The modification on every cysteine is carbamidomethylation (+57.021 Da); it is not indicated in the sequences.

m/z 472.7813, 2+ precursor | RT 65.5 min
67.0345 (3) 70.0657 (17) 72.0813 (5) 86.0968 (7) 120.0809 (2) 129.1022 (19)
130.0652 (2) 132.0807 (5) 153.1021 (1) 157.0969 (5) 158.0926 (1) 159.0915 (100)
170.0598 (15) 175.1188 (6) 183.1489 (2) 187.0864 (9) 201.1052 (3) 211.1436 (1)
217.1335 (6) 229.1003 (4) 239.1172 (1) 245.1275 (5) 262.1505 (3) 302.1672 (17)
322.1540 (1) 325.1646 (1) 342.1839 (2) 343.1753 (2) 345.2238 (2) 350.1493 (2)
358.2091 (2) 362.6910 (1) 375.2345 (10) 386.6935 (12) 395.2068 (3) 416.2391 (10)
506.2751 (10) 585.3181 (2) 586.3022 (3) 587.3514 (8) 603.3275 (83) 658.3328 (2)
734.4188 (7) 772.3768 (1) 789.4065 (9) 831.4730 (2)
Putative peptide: IPFLEVAR (firm, 98%)
Calculated monoisotopic mass: 943.5491 Da; Error: -1.1 ppm; Intensity explained: 17%; Cleavages seen: 5 of 7; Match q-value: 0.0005
Marked peaks: [(175.1188, "y1"), (345.2238, "y3"), (587.3514, "y5"), (734.4188, "y6"), (831.4730, "y7"), (416.2391, "y7^2"), (211.1436, "b2"), (358.2091, "b3"), (158.0926, "y1-17"), (183.1489, "a2"), (70.0657, "imm P"), (72.0813, "imm V"), (86.0968, "imm L/I"), (120.0809, "imm F")]

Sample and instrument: Source species: Segatella baroniae B14. Prevotella bryantii B14 was grown anaerobically with or without monensin (ethanol vehicle control) and sampled over 72 h for label-free proteomics. The design compares monensin-treated and control cultures across time points, with triplicate cultures. Recorded for this sample: strain: B14; material: cells; medium: M2-B. Enzyme: trypsin. Tandem mass spectra were obtained on Q Exactive HF by means of HCD fragmentation.